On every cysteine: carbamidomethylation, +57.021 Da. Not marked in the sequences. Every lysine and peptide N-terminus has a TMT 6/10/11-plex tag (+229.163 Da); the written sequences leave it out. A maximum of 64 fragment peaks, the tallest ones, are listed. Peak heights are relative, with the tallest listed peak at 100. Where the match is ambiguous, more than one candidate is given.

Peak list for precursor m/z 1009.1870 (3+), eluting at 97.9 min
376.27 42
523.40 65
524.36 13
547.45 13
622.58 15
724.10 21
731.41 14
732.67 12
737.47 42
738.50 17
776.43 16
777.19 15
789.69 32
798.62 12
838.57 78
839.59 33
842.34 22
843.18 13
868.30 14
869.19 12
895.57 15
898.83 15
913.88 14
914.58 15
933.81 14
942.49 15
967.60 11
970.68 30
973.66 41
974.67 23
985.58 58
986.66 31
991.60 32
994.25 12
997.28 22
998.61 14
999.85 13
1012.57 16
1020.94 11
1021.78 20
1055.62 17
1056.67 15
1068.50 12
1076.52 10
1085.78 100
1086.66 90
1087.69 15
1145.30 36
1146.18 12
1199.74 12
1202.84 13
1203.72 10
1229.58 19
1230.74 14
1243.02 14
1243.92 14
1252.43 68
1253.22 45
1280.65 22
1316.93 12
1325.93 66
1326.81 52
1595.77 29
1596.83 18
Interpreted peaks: 376.27 y1+; 523.40 y2+; 524.36 y2+ iso1; 622.58 y3+; 731.41 b4+; 737.47 y4+; 738.50 y4+ iso1; 789.69 b14-H2O++; 798.62 b14++; 838.57 y5+; 839.59 y5+ iso1; 913.88 b16++; 967.60 y6-H2O+; 970.68 b17++; 985.58 y6+; 986.66 y6+ iso1; 1020.94 b18++; 1085.78 b19-H2O++; 1086.66 y7+; 1087.69 y7+ iso1; 1145.30 b20++; 1199.74 y8+; 1202.84 b21++; 1252.43 b22++; 1280.65 b11+; 1325.93 b23++; 1595.77 b14+; 1596.83 b14+ iso1
Candidate: LCIDGGSAGGYTTLCALTFTDVFK - 0.90
Molecular formula: C129[13C]8H215N29[15N]2O41S2
Bond coverage: 11 of 23

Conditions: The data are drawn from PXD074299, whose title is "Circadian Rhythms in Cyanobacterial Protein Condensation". The sample derives from Synechococcus elongatus PCC 7942 = FACHB-805. Sample details: strain: PCC 7942; time: dawn; extract: soluble supernatant fraction. Protease: trypsin. The spectra come from Orbitrap Fusion Lumos, and fragmentation was by CID. Low-resolution MS/MS; allow 0.5 m/z on fragment masses.